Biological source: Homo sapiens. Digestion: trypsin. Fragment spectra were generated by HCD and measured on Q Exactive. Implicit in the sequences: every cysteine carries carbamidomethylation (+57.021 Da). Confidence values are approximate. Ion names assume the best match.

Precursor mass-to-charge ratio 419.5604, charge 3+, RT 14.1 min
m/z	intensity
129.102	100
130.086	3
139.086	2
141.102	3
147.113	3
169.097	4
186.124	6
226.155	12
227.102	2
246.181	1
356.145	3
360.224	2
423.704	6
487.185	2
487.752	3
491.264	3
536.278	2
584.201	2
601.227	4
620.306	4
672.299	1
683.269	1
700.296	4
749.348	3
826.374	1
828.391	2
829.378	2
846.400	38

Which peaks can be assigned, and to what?
mz,ion
147.113,y1
246.181,y2
360.224,y3
491.264,y4
620.306,y5
749.348,y6
846.400,y7
423.704,y7(2+)
487.752,y8(2+)
536.278,y9(2+)
186.124,b2
129.102,y1-H2O
130.086,y1-NH3
828.391,y7-H2O
829.378,y7-NH3
169.097,b2-NH3
356.145,internal PEE
487.185,internal PEEM
601.227,internal PEEMN
700.296,internal PEEMNV

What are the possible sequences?
GKPKPEEMNVK
Probability: 99%